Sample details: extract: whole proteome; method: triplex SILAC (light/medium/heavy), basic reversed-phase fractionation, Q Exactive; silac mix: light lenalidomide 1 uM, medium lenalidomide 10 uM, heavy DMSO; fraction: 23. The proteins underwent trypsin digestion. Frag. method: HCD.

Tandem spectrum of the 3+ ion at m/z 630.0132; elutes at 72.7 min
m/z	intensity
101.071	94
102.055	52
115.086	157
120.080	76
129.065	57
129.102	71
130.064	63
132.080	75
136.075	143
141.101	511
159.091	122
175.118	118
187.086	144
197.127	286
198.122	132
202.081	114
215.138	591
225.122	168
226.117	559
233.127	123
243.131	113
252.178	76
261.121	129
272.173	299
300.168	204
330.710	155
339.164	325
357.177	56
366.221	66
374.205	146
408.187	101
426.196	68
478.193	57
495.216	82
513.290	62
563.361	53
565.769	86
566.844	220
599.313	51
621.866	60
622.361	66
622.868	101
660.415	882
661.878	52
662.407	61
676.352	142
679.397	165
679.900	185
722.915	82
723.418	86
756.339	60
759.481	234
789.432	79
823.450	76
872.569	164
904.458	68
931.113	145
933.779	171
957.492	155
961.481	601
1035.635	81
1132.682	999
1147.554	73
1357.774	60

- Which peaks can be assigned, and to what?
  imm Q = 101.071, a1+ = 102.055, imm F = 120.080, imm Y = 136.075, y1+ = 175.118, VP internal = 197.127, PQ-CO internal = 198.122, NS internal = 202.081, a2+ = 215.138, b2-H2O+ = 225.122, PQ internal = 226.117, PY-CO internal = 233.127, b2+ = 243.131, PY internal = 261.121, y5++ = 330.710, b3-H2O+ = 339.164, b3+ = 357.177, PYL internal = 374.205, b4-H2O+ = 426.196, y4+ = 563.361, y9++ = 566.844, PQPYL internal = 599.313, y10-NH3++ = 622.361, y10-NH3++ isotope = 622.868, y5+ = 660.415, y11++ = 679.397, y11++ isotope = 679.900, y12++ = 722.915, y12++ isotope = 723.418, b7+ = 756.339, y6+ = 759.481, y14++ = 823.450, y7+ = 872.569, y8+ = 1035.635, y9+ = 1132.682, y11+ = 1357.774

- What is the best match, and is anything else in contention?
  ELNSSPQPYLVPFLKR
Estimated probability: 0.99
Other possibilities: none